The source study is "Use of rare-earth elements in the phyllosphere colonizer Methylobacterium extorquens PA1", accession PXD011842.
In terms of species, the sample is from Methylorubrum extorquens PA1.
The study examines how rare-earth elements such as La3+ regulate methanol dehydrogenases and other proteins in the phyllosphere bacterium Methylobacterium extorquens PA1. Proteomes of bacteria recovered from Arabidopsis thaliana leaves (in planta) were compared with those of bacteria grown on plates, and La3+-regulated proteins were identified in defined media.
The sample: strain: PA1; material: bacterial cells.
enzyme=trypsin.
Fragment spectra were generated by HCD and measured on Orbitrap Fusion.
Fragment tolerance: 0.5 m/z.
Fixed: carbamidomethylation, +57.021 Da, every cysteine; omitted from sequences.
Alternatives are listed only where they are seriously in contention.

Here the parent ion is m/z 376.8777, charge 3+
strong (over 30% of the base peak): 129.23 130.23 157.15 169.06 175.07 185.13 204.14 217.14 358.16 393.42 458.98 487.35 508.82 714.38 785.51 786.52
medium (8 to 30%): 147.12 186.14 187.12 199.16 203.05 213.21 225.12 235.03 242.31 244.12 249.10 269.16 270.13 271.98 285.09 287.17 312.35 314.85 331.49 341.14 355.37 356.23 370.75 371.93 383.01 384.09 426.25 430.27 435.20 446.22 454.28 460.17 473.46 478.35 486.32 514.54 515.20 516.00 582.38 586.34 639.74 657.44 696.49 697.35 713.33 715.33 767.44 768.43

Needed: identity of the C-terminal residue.
It is lysine (K).

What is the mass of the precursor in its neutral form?
First m/z − 1.00728, then × 3: 1127.611 Da.

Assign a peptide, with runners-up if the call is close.
VLMAQRPEGK (firm)

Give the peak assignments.
* 147.12 = y1+
* 185.13 = a2+
* 204.14 = y2+
* 213.21 = b2+
* 358.16 = y6++
* 393.42 = y7++
* 430.27 = y4+
* 458.98 = y8++
* 515.20 = y9++
* 586.34 = y5+
* 714.38 = y6+
* 715.33 = y6+ isotope
* 785.51 = y7+

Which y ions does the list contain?
y1, y2, y4, y5, y6, y7, y8 and y9.

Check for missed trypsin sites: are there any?
None present.

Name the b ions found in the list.
b2.

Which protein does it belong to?
8-oxo-dGTP diphosphatase (nudG, A0A2N9AGY1), residues 22 to 31; number of other genes with the same peptide: 2.